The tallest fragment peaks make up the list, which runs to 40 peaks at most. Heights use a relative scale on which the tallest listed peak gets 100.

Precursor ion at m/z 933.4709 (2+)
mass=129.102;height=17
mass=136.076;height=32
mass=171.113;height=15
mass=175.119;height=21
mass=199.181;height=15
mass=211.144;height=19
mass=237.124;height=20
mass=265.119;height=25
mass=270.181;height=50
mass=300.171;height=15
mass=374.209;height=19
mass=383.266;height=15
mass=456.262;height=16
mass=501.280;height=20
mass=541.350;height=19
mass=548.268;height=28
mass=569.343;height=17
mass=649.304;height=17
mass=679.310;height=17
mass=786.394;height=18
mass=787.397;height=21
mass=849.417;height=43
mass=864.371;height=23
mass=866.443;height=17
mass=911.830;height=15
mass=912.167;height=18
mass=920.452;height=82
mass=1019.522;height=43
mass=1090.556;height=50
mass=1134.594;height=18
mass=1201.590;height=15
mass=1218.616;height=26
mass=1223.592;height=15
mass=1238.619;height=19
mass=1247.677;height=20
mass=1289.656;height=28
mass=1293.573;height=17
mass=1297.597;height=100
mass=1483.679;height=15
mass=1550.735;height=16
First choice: LGVLWPNQSSQGVHMNV [0.80]
Observed mass: 1864.927 Da
Assignments:
* 171.11 = b(2)
* 270.18 = b(3)
* 383.27 = b(4)
* 456.26 = int(GVLW)
* 541.35 = a(5)
* 569.34 = b(5)
* 649.30 = y(12)++
* 1297.60 = y(12)
* 1483.68 = y(13)

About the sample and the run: Derived from Cupriavidus necator H16. Conditions of this sample: strain: H16 (DSM 428); genome: GCA_000009285.2; material: whole cells; setting: chemostat steady state; medium: minimal medium, ammonium limitation (fructose carbon source); dilution rate: 0.25 per hour. Enzyme used for proteolysis: trypsin. Mass spectrometer: Q Exactive HF. Fragmentation method: HCD.